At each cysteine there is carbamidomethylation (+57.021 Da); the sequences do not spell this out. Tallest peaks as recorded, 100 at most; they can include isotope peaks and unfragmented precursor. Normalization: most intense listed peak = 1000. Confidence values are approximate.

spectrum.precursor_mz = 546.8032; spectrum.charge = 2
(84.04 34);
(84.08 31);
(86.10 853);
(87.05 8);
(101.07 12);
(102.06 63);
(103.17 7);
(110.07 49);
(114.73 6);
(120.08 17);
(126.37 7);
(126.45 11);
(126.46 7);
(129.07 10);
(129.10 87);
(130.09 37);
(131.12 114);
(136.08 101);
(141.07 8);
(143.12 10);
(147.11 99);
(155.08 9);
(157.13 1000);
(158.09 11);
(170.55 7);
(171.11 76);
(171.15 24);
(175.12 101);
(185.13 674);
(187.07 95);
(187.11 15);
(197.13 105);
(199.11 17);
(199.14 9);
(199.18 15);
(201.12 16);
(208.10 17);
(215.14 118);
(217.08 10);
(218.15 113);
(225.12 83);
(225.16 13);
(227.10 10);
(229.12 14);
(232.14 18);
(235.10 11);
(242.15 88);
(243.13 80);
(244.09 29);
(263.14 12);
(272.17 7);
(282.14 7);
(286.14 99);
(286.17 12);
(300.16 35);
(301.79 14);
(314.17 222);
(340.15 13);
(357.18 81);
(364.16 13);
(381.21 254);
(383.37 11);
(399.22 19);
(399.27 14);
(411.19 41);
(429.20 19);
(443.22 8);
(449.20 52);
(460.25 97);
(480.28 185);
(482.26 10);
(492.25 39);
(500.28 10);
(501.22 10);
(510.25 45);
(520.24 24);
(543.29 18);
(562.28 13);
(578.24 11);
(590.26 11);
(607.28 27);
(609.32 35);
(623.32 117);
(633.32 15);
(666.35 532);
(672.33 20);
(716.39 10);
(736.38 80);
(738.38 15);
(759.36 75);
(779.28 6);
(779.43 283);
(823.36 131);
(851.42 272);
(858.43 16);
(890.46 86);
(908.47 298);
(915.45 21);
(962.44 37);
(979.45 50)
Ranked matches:
1) ALEIGEVYAK	0.99
Chemical formula: C50H81N11O16
Calculated mass: 1091.5863 Da
Precursor mass error: +5.1 ppm
Explained intensity: 73%
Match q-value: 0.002
Marked peaks: Imm-E-H2O at 84.04, Imm-K-NH3 at 84.08, Imm-L/I at 86.10, Imm-E at 102.06, y(1)-H2O at 129.10, y(1)-NH3 at 130.09, Imm-Y at 136.08, internal IG-CO at 143.12, y(1) at 147.11, a(2) at 157.13, internal IG at 171.11, b(2) at 185.13, internal GE at 187.07, y(2)-NH3 at 201.12, internal LE-CO at 215.14, y(2) at 218.15, internal LE-H2O at 225.12, internal EV at 229.12, internal LE at 243.13, internal VY at 263.14, internal EIG-H2O at 282.14, internal GEV at 286.14, a(3) at 286.17, internal EIG at 300.16, b(3) at 314.17, y(3) at 381.21, internal IGEV at 399.22, internal EIGE at 429.20, internal GEVY at 449.20, y(4) at 480.28, y(5) at 609.32, y(6) at 666.35, y(7) at 779.43, y(8)-H2O at 890.46, y(8) at 908.47

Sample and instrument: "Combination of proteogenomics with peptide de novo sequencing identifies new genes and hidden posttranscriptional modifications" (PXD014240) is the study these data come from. Sample from Sordaria macrospora. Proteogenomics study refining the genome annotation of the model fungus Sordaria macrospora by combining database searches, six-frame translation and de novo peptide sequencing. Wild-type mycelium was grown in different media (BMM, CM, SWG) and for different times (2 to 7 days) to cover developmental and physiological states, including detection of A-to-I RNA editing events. The sample: strain: R19027 (wild type); genotype: wild type; genome: PRJNA391581; material: mycelium; time: 7 days; medium: BMM liquid medium; method: trypsin digestion, pH 8. Protease used: trypsin.